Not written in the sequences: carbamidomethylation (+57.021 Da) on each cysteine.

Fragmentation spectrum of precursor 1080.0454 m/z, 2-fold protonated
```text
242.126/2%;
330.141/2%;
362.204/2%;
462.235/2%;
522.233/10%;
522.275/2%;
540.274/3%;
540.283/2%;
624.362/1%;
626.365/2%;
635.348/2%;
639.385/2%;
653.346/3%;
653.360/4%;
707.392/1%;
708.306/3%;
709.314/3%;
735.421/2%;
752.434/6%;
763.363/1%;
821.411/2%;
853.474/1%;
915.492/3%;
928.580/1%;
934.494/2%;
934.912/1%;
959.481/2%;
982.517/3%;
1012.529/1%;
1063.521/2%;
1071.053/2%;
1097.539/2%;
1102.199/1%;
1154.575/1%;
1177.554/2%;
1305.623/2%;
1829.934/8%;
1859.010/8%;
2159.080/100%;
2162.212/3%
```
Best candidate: GAGGSPLLVTEDGALLWCASGK, confident
Modified residues: only the fixed ones | Molecular formula: C94H151N25O31S | Share of listed intensity explained: 79% | Bond coverage: 13 of 21 | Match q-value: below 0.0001 | Source protein: DNA 3'-5' helicase (addA, A0A0H3CCR6) | Protein's organism: Caulobacter vibrioides | Neutral mass: 2158.076 Da
Identified fragments:
- 2159.080: p
- 522.233: y5
- 1829.934: y17
- 752.434: b9
- 653.360: b8
- 540.274: b7
- 982.517: b11
- 708.306: y6
- 915.492: y17++
- 635.348: b8-H2O
- 1177.554: y11
- 1071.053: p-H2O++
- 821.411: y7
- 522.275: b7-H2O
- 1097.539: b12
- 362.204: y4
- 934.494: y8
- 330.141: b5
- 853.474: b10
- 1154.575: b13

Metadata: This one is from Caulobacter vibrioides NA1000. Peptides were generated by digestion with trypsin. The mass spectrometer used for acquisition was timsTOF Pro.